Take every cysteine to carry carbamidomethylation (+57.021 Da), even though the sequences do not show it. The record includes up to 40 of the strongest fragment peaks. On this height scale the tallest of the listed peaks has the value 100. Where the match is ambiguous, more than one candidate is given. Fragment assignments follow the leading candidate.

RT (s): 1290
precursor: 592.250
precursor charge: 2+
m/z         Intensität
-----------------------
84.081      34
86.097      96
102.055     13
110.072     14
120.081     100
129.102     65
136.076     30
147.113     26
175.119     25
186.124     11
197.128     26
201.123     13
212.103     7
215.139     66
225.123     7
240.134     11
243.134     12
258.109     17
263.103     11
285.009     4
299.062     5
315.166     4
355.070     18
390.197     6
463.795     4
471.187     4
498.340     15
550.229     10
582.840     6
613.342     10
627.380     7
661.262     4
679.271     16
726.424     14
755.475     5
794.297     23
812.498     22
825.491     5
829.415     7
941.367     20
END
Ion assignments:
- 84.08: K-NH3 immonium
- 86.10: L/I immonium
- 102.06: a1
- 120.08: F immonium
- 129.10: y1-H2O
- 147.11: y1
- 215.14: a2
- 225.12: b2-H2O
- 243.13: b2
- 263.10: internal-FD
- 471.19: y7^2+
- 550.23: y4
- 661.26: y5-H2O
- 679.27: y5
- 794.30: b6
- 941.37: y7
Assignment: EIFDECNEK
Probability correct: 0.99
Theoretical neutral mass: 1182.4863 Da; Backbone bonds with an ion: 5 of 8; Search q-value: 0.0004; Stretches of unproven order: E1-I2, F3-D4, N7-E8

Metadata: Proteins were subjected to digestion with trypsin. What were the spectra measured on? Q Exactive HF.